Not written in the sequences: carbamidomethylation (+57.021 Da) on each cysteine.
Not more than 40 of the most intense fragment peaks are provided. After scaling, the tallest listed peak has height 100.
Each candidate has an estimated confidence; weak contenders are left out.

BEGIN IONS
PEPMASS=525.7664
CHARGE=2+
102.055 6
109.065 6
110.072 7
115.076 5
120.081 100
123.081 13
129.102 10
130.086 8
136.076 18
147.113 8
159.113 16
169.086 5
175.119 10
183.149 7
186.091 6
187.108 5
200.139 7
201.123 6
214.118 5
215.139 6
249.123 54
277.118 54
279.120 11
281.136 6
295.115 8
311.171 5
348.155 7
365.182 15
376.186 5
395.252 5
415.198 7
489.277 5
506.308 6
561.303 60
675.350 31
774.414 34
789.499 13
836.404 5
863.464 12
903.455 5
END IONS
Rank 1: FEVNPVW(+31.99)K
Certainty: 90%
Elemental formula: C50H71N11O14 | Monoisotopic mass: 1049.5182 Da | Precursor mass error: +0.0 ppm | Explained intensity: 69% | Protein match: CTP synthase 1 (CTPS1, P17812) | Measured neutral mass: 1049.518 Da | Order not shown by the fragments: P5-V6
Assignments: 147.11 -> y1, 365.18 -> y2, 561.30 -> y4, 675.35 -> y5, 774.41 -> y6, 903.46 -> y7, 277.12 -> b2, 376.19 -> b3, 129.10 -> y1-H2O, 130.09 -> y1-NH3, 348.16 -> y2-NH3, 249.12 -> a2, 214.12 -> internal VN, 311.17 -> internal VNP, 415.20 -> internal PVW(+31.99), 102.06 -> Imm-E, 120.08 -> Imm-F

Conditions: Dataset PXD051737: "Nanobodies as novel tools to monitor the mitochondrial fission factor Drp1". Organism: Homo sapiens. Peptides were produced with trypsin as the protease. Instrument | Q Exactive HF. The software merged each recognised isotope cluster into one peak at charge 1.